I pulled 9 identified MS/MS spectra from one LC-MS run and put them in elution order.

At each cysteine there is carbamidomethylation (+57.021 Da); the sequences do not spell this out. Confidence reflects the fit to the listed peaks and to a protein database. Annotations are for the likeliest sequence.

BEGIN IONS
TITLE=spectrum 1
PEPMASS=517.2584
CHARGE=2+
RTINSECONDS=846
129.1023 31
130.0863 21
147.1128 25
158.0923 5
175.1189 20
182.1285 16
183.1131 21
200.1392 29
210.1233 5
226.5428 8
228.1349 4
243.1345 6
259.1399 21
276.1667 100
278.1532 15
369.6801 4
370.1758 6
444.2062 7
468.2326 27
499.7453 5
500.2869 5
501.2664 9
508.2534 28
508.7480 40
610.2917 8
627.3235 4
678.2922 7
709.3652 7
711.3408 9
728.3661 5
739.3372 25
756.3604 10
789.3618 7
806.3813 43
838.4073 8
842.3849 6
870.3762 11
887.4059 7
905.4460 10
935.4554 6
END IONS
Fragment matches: 129.1023 -> y1-H2O+, 130.0863 -> y1-NH3+, 147.1128 -> y1+, 200.1392 -> a2+, 210.1233 -> b2-H2O+, 228.1349 -> b2+, 278.1532 -> y2+, 369.6801 -> b7-H2O++, 370.1758 -> b7-NH3++, 444.2062 -> b8++, 508.2534 -> precursor-H2O++, 508.7480 -> precursor-NH3++, 610.2917 -> b6-NH3+, 627.3235 -> b6+, 728.3661 -> a7+, 739.3372 -> b7-NH3+, 756.3604 -> b7+, 789.3618 -> y7-NH3+, 806.3813 -> y7+, 870.3762 -> b8-NH3+, 887.4059 -> b8+, 905.4460 -> y8+
First choice: QVGARDEMK
Reliability: 99%
Elemental formula: C41H72N14O15S | Protein: PSP1-like protein (Ferpe_0210, H9UA18)

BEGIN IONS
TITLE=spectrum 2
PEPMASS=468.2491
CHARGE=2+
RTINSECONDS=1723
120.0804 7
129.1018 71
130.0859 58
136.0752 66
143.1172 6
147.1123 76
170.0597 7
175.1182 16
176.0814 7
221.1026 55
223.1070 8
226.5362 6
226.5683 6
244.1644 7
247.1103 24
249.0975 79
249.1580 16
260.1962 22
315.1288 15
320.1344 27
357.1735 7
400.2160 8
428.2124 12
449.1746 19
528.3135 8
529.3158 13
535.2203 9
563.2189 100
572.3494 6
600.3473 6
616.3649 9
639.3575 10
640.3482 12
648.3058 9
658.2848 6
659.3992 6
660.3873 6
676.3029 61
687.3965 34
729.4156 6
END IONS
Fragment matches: 129.1018 -> y1-H2O+, 130.0859 -> y1-NH3+, 147.1123 -> y1+, 221.1026 -> a2+, 244.1644 -> y4++, 249.0975 -> b2+, 260.1962 -> y2+, 315.1288 -> internal AEN, 320.1344 -> b3+, 357.1735 -> internal ENL, 428.2124 -> internal AENL, 449.1746 -> b4+, 535.2203 -> a5+, 563.2189 -> b5+, 616.3649 -> y5+, 648.3058 -> a6+, 676.3029 -> b6+, 687.3965 -> y6+
First choice: [-17.0265]-QHAENLIK
Reliability: 99%
Elemental formula: C41H66N12O13 | Protein: Monosaccharide ABC transporter ATP-binding protein, CUT2 family (Ferpe_1691, H9UE06)

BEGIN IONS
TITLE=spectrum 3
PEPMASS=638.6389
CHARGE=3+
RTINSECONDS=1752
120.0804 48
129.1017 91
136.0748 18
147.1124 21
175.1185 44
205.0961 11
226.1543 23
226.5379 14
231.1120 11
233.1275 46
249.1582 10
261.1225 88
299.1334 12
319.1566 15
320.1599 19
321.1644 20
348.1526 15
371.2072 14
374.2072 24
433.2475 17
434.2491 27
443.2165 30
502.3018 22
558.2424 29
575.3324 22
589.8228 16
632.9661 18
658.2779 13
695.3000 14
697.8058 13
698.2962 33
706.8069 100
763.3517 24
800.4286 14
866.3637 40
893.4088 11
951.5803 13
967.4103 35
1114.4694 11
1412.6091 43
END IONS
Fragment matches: 120.0804 -> imm(F), 136.0748 -> imm(Y), 175.1185 -> y1+, 226.1543 -> b2+, 233.1275 -> internal PY-CO, 261.1225 -> internal PY, 299.1334 -> internal PSN, 348.1526 -> y5++, 371.2072 -> b3-H2O+, 374.2072 -> internal PYL, 443.2165 -> y3+, 502.3018 -> b4+, 558.2424 -> y4+, 632.9661 -> precursor-NH3+++, 658.2779 -> y11++, 695.3000 -> y5+, 697.8058 -> y12-H2O++, 698.2962 -> y12-NH3++, 706.8069 -> y12++, 763.3517 -> y13++, 800.4286 -> b7+, 866.3637 -> y7+, 893.4088 -> y15++, 967.4103 -> y8+, 1114.4694 -> y9+, 1412.6091 -> y12+
First choice: KPYLPSNFTGNHDMHR
Reliability: 99%
Elemental formula: C84H124N26O24S | Protein: Glycosidase (Ferpe_1926, H9UEN2)

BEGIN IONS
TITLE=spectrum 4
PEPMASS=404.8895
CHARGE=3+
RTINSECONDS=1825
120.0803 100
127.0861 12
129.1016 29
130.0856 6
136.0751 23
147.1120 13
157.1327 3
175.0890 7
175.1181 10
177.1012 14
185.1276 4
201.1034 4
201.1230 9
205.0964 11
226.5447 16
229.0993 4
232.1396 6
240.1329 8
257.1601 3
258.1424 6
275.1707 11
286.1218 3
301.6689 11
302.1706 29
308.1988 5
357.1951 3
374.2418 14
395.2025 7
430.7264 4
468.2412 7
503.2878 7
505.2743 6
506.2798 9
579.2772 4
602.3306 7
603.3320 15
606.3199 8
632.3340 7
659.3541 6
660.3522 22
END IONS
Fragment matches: 175.1181 -> y1+, 240.1329 -> b2+, 374.2418 -> y3+, 430.7264 -> y7++, 468.2412 -> b4+, 503.2878 -> y4+, 632.3340 -> y5+
First choice: [-17.0265]-QKLDLEEAKR
Reliability: 90%
Elemental formula: C52H89N15O18 | Protein: Chromosome partition protein Smc (smc, H9UEK4)

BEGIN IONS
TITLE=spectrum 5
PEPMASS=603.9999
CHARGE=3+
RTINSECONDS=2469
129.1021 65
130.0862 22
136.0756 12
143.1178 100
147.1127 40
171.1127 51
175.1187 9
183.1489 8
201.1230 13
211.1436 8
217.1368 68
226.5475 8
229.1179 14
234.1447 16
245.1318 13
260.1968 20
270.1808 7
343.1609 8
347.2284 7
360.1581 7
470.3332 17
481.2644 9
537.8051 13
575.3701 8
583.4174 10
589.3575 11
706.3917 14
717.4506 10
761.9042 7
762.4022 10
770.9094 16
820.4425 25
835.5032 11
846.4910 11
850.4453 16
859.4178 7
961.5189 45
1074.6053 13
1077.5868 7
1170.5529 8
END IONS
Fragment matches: 129.1021 -> y1-H2O+, 130.0862 -> y1-NH3+, 136.0756 -> imm(Y), 143.1178 -> a2+, 147.1127 -> y1+, 171.1127 -> b2+, 183.1489 -> internal LP-CO, 201.1230 -> internal VE-CO, 211.1436 -> internal LP, 229.1179 -> internal VE, 260.1968 -> y2+, 270.1808 -> b3+, 343.1609 -> internal VEN, 470.3332 -> y4+, 583.4174 -> y5+, 706.3917 -> y12++, 761.9042 -> y13-H2O++, 762.4022 -> y13-NH3++, 770.9094 -> y13++, 820.4425 -> y14++, 835.5032 -> y7+
First choice: AVVENYGNKHDLPIIK
Reliability: 99%
Elemental formula: C82H132N22O24 | Protein: Glycerol-3-phosphate dehydrogenase [NAD(P)+] (gpsA, H9UCW9)

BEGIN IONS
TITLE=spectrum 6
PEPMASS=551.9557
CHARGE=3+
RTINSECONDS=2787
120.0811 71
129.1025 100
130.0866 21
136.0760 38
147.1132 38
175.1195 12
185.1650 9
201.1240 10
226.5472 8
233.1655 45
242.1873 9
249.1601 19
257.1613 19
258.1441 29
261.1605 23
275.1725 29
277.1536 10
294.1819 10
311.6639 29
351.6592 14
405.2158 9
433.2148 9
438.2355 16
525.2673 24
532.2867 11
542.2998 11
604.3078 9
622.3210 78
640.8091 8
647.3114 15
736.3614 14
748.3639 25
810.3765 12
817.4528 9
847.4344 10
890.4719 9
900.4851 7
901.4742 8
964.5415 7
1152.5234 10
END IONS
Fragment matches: 120.0811 -> imm(F), 129.1025 -> y1-H2O+, 130.0866 -> y1-NH3+, 147.1132 -> y1+, 233.1655 -> a2+, 242.1873 -> internal LK, 261.1605 -> b2+, 277.1536 -> y2-NH3+, 294.1819 -> y2+, 311.6639 -> y6++, 438.2355 -> y4+, 525.2673 -> y5+, 604.3078 -> y6-H2O+, 622.3210 -> y6+, 640.8091 -> y12++, 736.3614 -> y7+, 817.4528 -> b7+, 900.4851 -> b8-H2O+, 901.4742 -> b8-NH3+, 1152.5234 -> y11+
First choice: IFLKDEATNPSGSFK
Reliability: 99%
Elemental formula: C75H116N18O24 | Protein: Cysteine synthase (Ferpe_1992, H9UEU7)

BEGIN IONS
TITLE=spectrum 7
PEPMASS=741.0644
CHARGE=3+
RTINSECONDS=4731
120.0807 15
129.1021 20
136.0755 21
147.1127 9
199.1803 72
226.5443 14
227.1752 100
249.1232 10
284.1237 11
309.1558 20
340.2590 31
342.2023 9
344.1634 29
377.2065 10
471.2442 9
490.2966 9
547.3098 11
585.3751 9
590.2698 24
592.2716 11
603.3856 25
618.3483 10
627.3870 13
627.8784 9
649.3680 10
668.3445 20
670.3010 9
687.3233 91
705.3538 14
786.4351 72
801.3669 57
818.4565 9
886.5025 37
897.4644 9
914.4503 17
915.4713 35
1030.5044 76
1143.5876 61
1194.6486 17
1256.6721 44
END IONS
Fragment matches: 120.0807 -> imm(F), 284.1237 -> internal PGE, 309.1558 -> internal PPN, 344.1634 -> y6++, 490.2966 -> b4+, 585.3751 -> b5-H2O+, 590.2698 -> y5+, 592.2716 -> internal PGEPPN, 603.3856 -> b5+, 649.3680 -> internal PPNLLN, 668.3445 -> y12++, 670.3010 -> y6-NH3+, 687.3233 -> y6+, 801.3669 -> y7+, 886.5025 -> b8+, 914.4503 -> y8+, 1194.6486 -> b11+
First choice: KLFTIPGEPPNLLNPPTGCR
Reliability: 90%
Elemental formula: C100H161N27O28S | Protein: Oligopeptide/dipeptide ABC transporter, ATP-binding protein (Ferpe_1459, H9UDD5)
Probable second peptide in the scan: ILLLDEPAAGLTEK, 2+, precursor 741.92. Ions: 147.1127 -> y1+, 227.1752 -> b2+, 340.2590 -> b3+, 547.3098 -> y5+, 618.3483 -> y6+, 786.4351 -> y8+, 915.4713 -> y9+, 1030.5044 -> y10+, 1143.5876 -> y11+, 1256.6721 -> y12+

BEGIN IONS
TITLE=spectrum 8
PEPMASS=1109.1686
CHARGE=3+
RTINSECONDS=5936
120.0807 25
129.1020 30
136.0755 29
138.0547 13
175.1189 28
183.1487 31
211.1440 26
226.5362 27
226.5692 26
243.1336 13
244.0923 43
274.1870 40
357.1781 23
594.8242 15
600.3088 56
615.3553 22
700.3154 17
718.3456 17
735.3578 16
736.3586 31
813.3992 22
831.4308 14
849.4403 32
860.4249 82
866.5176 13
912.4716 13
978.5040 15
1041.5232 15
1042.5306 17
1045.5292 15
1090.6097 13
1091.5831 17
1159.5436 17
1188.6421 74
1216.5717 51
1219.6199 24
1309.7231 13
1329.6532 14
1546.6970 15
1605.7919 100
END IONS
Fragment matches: 136.0755 -> imm(Y), 175.1189 -> y1+, 274.1870 -> y2+, 600.3088 -> y5+, 700.3154 -> b7+, 813.3992 -> b8+, 860.4249 -> y7+, 912.4716 -> b9+, 1159.5436 -> y11+, 1216.5717 -> y12+, 1329.6532 -> y13+, 1546.6970 -> y15+
First choice: AGELDVDIVEVMACNYGCIGGGGQPYPNDVR
Reliability: 90%
Elemental formula: C140H217N39O49S3 | Protein: Hydrogenase, Fe-only (Ferpe_0862, H9UBT3)

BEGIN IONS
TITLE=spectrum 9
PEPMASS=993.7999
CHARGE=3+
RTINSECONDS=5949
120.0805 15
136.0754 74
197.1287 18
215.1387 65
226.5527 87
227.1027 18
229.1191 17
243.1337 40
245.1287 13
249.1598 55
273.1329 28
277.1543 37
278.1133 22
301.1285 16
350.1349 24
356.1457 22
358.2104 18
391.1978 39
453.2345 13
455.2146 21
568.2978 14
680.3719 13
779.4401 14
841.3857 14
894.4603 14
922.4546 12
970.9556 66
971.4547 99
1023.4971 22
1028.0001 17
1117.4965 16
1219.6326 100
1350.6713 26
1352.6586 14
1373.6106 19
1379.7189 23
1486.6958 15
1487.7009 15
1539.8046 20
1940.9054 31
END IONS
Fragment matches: 120.0805 -> imm(F), 136.0754 -> imm(Y), 249.1598 -> a2+, 277.1543 -> b2+, 350.1349 -> internal ADY, 356.1457 -> internal PEE, 391.1978 -> b3+, 455.2146 -> internal PEEV, 568.2978 -> internal PEEVI, 841.3857 -> y6+, 970.9556 -> y15++, 971.4547 -> y15++ isotope, 1117.4965 -> y8+, 1373.6106 -> y10+, 1486.6958 -> y11+, 1487.7009 -> y11+ isotope, 1940.9054 -> y15+
First choice: IYNWADYIPEEVIQQFEKEYNCK
Reliability: 90%
Elemental formula: C137H195N31O42S | Protein: Spermidine/putrescine-binding periplasmic protein (Ferpe_1698, H9UE12)

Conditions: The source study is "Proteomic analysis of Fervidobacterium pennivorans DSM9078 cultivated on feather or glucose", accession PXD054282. The biological material was derived from Fervidobacterium pennivorans DSM 9078. The sample: strain: DSM 9078; genome: CP003260. The enzyme used for digestion was trypsin. MS instrument: Orbitrap Exploris 480.